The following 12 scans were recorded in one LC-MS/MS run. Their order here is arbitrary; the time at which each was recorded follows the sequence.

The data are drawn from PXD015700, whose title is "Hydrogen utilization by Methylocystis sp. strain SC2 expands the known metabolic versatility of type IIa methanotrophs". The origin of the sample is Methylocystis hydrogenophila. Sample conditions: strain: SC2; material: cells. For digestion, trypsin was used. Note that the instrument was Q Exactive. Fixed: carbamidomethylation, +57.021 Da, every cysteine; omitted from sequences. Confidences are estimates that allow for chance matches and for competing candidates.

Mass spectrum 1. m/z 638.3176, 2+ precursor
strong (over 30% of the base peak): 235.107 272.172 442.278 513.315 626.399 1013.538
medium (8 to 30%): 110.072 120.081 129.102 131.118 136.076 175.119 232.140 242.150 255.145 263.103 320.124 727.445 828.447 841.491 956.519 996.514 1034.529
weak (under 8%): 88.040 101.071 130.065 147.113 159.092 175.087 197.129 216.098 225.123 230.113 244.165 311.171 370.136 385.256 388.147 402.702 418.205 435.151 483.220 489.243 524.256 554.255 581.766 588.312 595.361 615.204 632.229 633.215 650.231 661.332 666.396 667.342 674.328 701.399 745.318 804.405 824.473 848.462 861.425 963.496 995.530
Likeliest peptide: DFGDNTLAGIPR
Assignment confidence: confident, 99%
Fragment ions: a1 88.040 | imm(F) 120.081 | y1 175.119 | int. NT 216.098 | a2 235.107 | y2-17 255.145 | b2 263.103 | y2 272.172 | b3 320.124 | y3 385.256 | int. GDNT 388.147 | b4 435.151 | y4 442.278 | y5 513.315 | y6 626.399 | b6-18 632.229 | b6-17 633.215 | y7 727.445 | b7-18 745.318 | y8 841.491 | y9 956.519 | y10-18 995.530 | y10-17 996.514 | y10 1013.538
Another precursor seems to contribute: LQADFIVAADGR, 2+, precursor 638.34. Ions: y2 232.140 | b2 242.150 | y4 418.205 | y5 489.243 | y6 588.312 | y7 701.399 | y8 848.462 | y9 963.496 | y10 1034.529
RT (min): 67.3

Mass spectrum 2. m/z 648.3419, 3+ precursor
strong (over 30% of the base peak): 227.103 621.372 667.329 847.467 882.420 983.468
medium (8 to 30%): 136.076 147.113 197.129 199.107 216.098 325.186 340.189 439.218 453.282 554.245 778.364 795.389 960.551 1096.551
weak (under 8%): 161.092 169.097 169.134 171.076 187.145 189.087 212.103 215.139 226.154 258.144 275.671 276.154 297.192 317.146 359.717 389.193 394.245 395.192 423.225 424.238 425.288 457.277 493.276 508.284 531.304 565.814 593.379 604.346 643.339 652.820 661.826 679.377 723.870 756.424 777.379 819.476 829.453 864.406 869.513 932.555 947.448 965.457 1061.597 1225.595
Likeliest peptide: KPNIPAPEITSQIDYEK
Assignment confidence: confident, 99%
Fragment ions: imm(Y) 136.076 | y1 147.113 | int. TS-28 161.092 | int. PA 169.097 | int. TS-18 171.076 | int. IT-28 187.145 | int. TS 189.087 | int. IT-18 197.129 | int. PE-28 199.107 | int. PN 212.103 | int. IT 215.139 | int. SQ 216.098 | b2 226.154 | int. PE 227.103 | y2-18 258.144 | b5^2+ 275.671 | y2 276.154 | int. TSQ 317.146 | int. PNI 325.186 | int. PEI 340.189 | b7^2+ 359.717 | y6-18^2+ 389.193 | int. PAPE 395.192 | b8^2+ 424.238 | a4 425.288 | y3 439.218 | b4 453.282 | int. PNIPA 493.276 | b10^2+ 531.304 | y4 554.245 | b11-18^2+ 565.814 | a6 593.379 | b6-17 604.346 | b6 621.372 | y11-18^2+ 652.820 | y11^2+ 661.826 | y5 667.329 | y6-18 777.379 | y6-17 778.364 | y6 795.389 | a8 819.476 | b8-18 829.453 | b8 847.467 | y7-18 864.406 | y7 882.420 | a9 932.555 | b9 960.551 | y8-18 965.457 | y8 983.468 | b10 1061.597 | y9 1096.551 | y10 1225.595
RT (min): 61.8

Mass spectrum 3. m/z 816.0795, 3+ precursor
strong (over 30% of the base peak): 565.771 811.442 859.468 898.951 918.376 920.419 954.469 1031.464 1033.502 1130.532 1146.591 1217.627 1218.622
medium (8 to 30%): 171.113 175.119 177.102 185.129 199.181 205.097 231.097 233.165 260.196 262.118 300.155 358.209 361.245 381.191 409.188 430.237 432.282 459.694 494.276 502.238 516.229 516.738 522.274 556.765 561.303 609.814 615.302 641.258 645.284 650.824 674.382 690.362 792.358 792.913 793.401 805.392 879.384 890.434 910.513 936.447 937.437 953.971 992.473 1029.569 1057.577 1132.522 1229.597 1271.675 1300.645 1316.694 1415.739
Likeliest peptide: KQDSADTGDIVVALIDDEEATLK
Assignment confidence: confident, 99%
Fragment ions: int. VA 171.113 | int. AL 185.129 | y2 260.196 | y3 361.245 | y4 432.282 | b9^2+ 459.694 | b10^2+ 516.229 | b11-18^2+ 556.765 | b11^2+ 565.771 | b12^2+ 615.302 | b6 645.284 | b13^2+ 650.824 | y6 690.362 | y7 805.392 | b9 918.376 | y8 920.419 | b10 1031.464 | y9 1033.502 | b11 1130.532 | y10 1146.591 | y11 1217.627 | y11 isotope 1218.622 | b12 1229.597 | b13 1300.645 | y12 1316.694
Another precursor seems to contribute: GFGEEVAADIAEQTGLPFVSAPNK, 3+, precursor 816.41. Ions: b2 205.097 | b3 262.118 | y3 358.209 | y8 859.468 | y10 1029.569
RT (min): 110.6

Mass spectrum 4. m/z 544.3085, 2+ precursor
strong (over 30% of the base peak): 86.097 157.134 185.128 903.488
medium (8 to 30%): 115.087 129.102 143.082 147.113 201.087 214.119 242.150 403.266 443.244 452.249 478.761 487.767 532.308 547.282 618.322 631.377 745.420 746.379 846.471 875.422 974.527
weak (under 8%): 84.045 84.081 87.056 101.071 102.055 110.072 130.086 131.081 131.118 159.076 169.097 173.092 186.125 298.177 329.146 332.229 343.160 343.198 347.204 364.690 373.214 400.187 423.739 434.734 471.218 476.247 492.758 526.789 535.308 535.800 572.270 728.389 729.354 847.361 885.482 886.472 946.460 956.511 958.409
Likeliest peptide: LAGTNVEAGKK
Assignment confidence: confident, 99%
Fragment ions: imm(E-18) 84.045 | imm(K-17) 84.081 | imm(L/I) 86.097 | imm(N) 87.056 | imm(E) 102.055 | y1-18 129.102 | y1-17 130.086 | int. GT-28 131.081 | y1 147.113 | a2 157.134 | int. GT 159.076 | int. EA-28 173.092 | b2 185.128 | int. GK 186.125 | int. EA 201.087 | int. NV 214.119 | b3 242.150 | y3 332.229 | int. NVE 343.160 | b4 343.198 | y7^2+ 373.214 | y4 403.266 | y8^2+ 423.739 | y9-18^2+ 443.244 | y9^2+ 452.249 | y10-18^2+ 478.761 | y10^2+ 487.767 | y5 532.308 | parent-18^2+ 535.308 | parent-17^2+ 535.800 | y6 631.377 | y7-17 728.389 | y7 745.420 | y8 846.471 | y9-18 885.482 | y9 903.488 | y10-18 956.511 | y10 974.527
RT (min): 13.9

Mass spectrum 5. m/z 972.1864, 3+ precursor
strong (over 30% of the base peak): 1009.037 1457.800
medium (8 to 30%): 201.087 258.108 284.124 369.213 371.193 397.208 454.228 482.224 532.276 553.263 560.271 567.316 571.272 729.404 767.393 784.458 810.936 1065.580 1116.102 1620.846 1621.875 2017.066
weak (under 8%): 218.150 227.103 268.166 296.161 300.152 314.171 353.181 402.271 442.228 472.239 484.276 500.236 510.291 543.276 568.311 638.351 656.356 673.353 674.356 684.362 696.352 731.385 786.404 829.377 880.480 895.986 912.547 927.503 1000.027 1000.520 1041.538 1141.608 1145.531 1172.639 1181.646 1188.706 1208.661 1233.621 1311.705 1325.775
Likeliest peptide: EALGEAITIPEGLYPGDYLKPVGEALAK
Assignment confidence: confident, 99%
Fragment ions: b2 201.087 | y2 218.150 | int. PE 227.103 | int. GEA 258.108 | int. PEG 284.124 | b3-18 296.161 | b3 314.171 | b4-18 353.181 | b4 371.193 | int. IPEG 397.208 | y4 402.271 | int. PVGEA 454.228 | a5 472.239 | b5-18 482.224 | b5 500.236 | a6 543.276 | b6-18 553.263 | int. PEGLY 560.271 | int. PVGEAL 567.316 | b6 571.272 | int. PGDYLK 674.356 | b7 684.362 | y14^2+ 729.404 | b8-18 767.393 | y8 784.458 | y15^2+ 810.936 | b9-18 880.480 | y17^2+ 895.986 | y9 912.547 | y19-18^2+ 1000.027 | y19-17^2+ 1000.520 | y19^2+ 1009.037 | y20^2+ 1065.580 | y21^2+ 1116.102 | y22^2+ 1172.639 | y11 1188.706 | y14 1457.800 | y19 2017.066
RT (min): 109.6

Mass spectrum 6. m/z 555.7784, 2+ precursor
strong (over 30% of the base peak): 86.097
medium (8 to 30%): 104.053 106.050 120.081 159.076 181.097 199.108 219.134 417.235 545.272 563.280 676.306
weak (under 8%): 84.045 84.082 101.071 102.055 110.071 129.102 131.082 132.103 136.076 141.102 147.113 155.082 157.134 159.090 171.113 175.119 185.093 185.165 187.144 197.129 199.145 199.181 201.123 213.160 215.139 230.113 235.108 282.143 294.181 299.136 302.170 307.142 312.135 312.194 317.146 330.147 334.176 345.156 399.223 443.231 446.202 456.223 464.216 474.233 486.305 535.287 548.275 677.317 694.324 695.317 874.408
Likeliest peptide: TGASFVMPTLS
Assignment confidence: confident, 99%
Fragment ions: imm(L/I) 86.097 | imm(M) 104.053 | y1 106.050 | imm(F) 120.081 | a2 131.082 | b2 159.076 | int. PT-28 171.113 | int. PT-18 181.097 | int. TL-28 187.144 | int. TL-18 197.129 | int. PT 199.108 | y2-18 201.123 | int. TL 215.139 | y2 219.134 | b3 230.113 | int. SF 235.108 | int. PTL-18 294.181 | b4-18 299.136 | y3-18 302.170 | int. PTL 312.194 | b4 317.146 | int. MPT 330.147 | int. SFV 334.176 | y4-18 399.223 | y4 417.235 | int. MPTL 443.231 | b5-18 446.202 | b5 464.216 | a6 535.287 | b6-18 545.272 | y5 548.275 | b6 563.280 | b7 694.324 | b9-18 874.408
RT (min): 87.6

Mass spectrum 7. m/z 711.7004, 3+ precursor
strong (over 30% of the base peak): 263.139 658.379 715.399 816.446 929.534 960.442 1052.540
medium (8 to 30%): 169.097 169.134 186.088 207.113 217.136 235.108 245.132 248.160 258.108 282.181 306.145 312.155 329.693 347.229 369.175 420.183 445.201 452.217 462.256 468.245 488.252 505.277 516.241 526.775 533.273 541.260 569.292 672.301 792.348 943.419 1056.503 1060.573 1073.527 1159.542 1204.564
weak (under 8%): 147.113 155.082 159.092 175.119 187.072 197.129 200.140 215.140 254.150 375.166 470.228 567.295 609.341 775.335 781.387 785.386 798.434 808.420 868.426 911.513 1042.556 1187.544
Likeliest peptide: AYANIGSDPALMLTGPVDVTK
Assignment confidence: confident, 99%
Fragment ions: y1 147.113 | int. GP 155.082 | int. PA 169.097 | int. PV-28 169.134 | int. AN 186.088 | int. PV 197.129 | a2 207.113 | int. LT 215.140 | int. LM-28 217.136 | b2 235.108 | int. LM 245.132 | y2 248.160 | int. GPV 254.150 | int. PAL 282.181 | b3 306.145 | int. PVD 312.155 | y6^2+ 329.693 | y3 347.229 | int. GPVD 369.175 | b4 420.183 | y4 462.256 | a5 505.277 | b5-17 516.241 | b5 533.273 | y6 658.379 | y7 715.399 | b8 792.348 | y8-18 798.434 | y8 816.446 | y9-18 911.513 | y9 929.534 | b10-17 943.419 | b10 960.442 | y10-18 1042.556 | b11-17 1056.503 | y10 1060.573 | b11 1073.527 | b12-17 1187.544 | b12 1204.564
RT (min): 92.4

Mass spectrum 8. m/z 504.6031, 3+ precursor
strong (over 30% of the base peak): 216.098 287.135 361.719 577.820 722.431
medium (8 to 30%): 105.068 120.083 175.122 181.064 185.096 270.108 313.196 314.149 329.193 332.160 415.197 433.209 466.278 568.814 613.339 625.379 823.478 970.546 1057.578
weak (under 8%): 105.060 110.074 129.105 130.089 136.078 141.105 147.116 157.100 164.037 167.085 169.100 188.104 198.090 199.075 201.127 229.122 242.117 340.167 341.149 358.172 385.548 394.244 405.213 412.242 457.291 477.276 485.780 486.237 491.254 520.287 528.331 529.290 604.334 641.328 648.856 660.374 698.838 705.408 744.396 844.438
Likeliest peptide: SQAAPSFTPPAKPGR
Assignment confidence: confident, 99%
Fragment ions: a2 188.104 | b2-18 198.090 | b2 216.098 | b3-17 270.108 | b3 287.135 | y6^2+ 313.196 | int. PSF-18 314.149 | y3 329.193 | int. PSF 332.160 | b4-17 341.149 | b4 358.172 | y7^2+ 361.719 | int. PPAK 394.244 | y8^2+ 412.242 | int. PSFT 433.209 | y4 457.291 | y9^2+ 485.780 | y10-18^2+ 520.287 | y5 528.331 | y10^2+ 529.290 | y11-18^2+ 568.814 | y11^2+ 577.820 | y12-18^2+ 604.334 | y12^2+ 613.339 | y6 625.379 | y13^2+ 648.856 | y7-17 705.408 | y7 722.431 | y8 823.478 | y9 970.546 | y10 1057.578
RT (min): 36.9

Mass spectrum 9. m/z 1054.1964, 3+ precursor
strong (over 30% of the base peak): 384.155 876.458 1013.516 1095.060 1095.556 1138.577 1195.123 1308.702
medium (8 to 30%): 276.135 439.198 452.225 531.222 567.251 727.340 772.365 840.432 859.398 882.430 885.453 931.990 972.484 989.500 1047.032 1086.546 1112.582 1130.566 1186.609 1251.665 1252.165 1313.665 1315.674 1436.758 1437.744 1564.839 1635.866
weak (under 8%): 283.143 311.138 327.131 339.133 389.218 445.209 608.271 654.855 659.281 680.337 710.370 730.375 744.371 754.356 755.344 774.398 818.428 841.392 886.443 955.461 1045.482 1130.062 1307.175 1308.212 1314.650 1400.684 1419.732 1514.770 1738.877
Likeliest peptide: GYYFQLLSPNDVQAQQPVVHPVIDYNR
Assignment confidence: confident, 99%
Fragment ions: int. FQ 276.135 | int. YF-28 283.143 | int. YF 311.138 | int. YY 327.131 | b3 384.155 | int. FQL 389.218 | int. YFQ 439.198 | y3 452.225 | b4 531.222 | y4 567.251 | y11^2+ 654.855 | b5 659.281 | y5 680.337 | y12-17^2+ 710.370 | a6 744.371 | b6-18 754.356 | b6-17 755.344 | b6 772.365 | y13-17^2+ 774.398 | y14^2+ 818.428 | y7 876.458 | b7 885.453 | y16^2+ 931.990 | b8-17 955.461 | b8 972.484 | y17^2+ 989.500 | y8 1013.516 | y19-17^2+ 1086.546 | y19^2+ 1095.060 | y9-17 1095.556 | y9 1112.582 | y20-17^2+ 1130.062 | y20-17^2+ isotope 1130.566 | y20^2+ 1138.577 | y21-17^2+ 1186.609 | y21^2+ 1195.123 | y22^2+ 1251.665 | y22^2+ isotope 1252.165 | y23-17^2+ 1307.175 | y11 1308.702 | y23^2+ 1315.674 | y12-17 1419.732 | y12 1436.758 | y13 1564.839 | y14 1635.866
RT (min): 95.6

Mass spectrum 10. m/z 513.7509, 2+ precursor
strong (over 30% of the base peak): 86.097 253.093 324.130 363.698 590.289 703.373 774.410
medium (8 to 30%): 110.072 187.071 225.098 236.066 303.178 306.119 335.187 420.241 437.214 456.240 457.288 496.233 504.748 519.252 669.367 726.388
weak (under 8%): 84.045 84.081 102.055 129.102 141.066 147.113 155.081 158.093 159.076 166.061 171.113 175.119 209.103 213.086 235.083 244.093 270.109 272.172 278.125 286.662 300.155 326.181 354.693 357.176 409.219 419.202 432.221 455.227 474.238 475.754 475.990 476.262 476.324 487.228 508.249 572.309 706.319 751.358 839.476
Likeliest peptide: DHALASEAGR
Assignment confidence: confident, 99%
Fragment ions: imm(E-18) 84.045 | imm(L/I) 86.097 | imm(E) 102.055 | imm(H) 110.072 | int. AS-18 141.066 | y1-17 158.093 | int. AS 159.076 | y1 175.119 | int. HA 209.103 | a2 225.098 | b2-18 235.083 | b2 253.093 | y3 303.178 | b3-18 306.119 | b3 324.130 | a4 409.219 | b4-18 419.202 | y4 432.221 | b4 437.214 | y9^2+ 456.240 | parent-18^2+ 504.748 | b5 508.249 | y5 519.252 | y6 590.289 | y7 703.373 | b7-18 706.319 | y8 774.410
RT (min): 13.7

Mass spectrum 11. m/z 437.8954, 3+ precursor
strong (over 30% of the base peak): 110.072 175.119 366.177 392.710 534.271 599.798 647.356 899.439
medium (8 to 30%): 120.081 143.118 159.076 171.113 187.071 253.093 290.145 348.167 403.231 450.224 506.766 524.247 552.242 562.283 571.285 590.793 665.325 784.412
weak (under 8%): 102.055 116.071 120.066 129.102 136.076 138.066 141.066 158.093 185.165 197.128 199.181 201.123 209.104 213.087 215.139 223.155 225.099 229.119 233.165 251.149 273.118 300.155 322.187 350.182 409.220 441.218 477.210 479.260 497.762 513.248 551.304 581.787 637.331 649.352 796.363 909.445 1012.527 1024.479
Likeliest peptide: IGEIDHLMIDR
Assignment confidence: confident, 99%
Fragment ions: imm(E) 102.055 | imm(H) 110.072 | a2 143.118 | y1-17 158.093 | int. GE-28 159.076 | b2 171.113 | y1 175.119 | int. GE 187.071 | int. ID-28 201.123 | int. HL-28 223.155 | int. DH-28 225.099 | int. ID 229.119 | int. HL 251.149 | int. DH 253.093 | y2-17 273.118 | y2 290.145 | b3 300.155 | int. IDH 366.177 | y6^2+ 392.710 | y3 403.231 | y7-18^2+ 441.218 | y7^2+ 450.224 | int. IDHL 479.260 | y8-18^2+ 497.762 | y8^2+ 506.766 | y4 534.271 | y9-18^2+ 562.283 | y9^2+ 571.285 | y10-18^2+ 590.793 | y10^2+ 599.798 | a6 637.331 | y5 647.356 | b6 665.325 | y6 784.412 | y7 899.439 | b8 909.445 | y8 1012.527
RT (min): 61.9

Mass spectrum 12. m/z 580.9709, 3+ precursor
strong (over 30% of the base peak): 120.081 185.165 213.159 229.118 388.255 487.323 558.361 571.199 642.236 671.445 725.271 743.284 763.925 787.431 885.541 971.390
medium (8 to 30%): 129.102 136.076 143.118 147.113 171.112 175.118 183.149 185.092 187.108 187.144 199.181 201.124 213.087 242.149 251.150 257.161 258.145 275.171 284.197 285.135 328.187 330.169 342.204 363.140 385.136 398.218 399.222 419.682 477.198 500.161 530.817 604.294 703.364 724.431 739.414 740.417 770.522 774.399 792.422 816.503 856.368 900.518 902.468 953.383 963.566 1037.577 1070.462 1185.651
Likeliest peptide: DPDGDAATLDVLAVLQK
Assignment confidence: probable, 95%
Fragment ions: y1-18 129.102 | int. AV-28 143.118 | y1 147.113 | int. AV 171.112 | a2 185.092 | int. VL-28 185.165 | int. LD-28 201.124 | b2 213.087 | int. VL 213.159 | int. LD 229.118 | int. LQ 242.149 | y2-18 257.161 | y2-17 258.145 | y2 275.171 | int. VLA 284.197 | int. LDV 328.187 | int. TLD 330.169 | b4 385.136 | y3 388.255 | int. DVLA 399.222 | y4 487.323 | b5 500.161 | y5 558.361 | b6 571.199 | b7 642.236 | y6 671.445 | b8-18 725.271 | b8 743.284 | b9 856.368 | y8 885.541 | b10-18 953.383 | b10 971.390 | b11 1070.462
Another precursor seems to contribute: ETPLLVIAGAAVADEAAK, 3+, precursor 580.33. Ions: y6 604.294 | y7 703.364 | y8 774.399 | y13 1185.651
RT (min): 105.5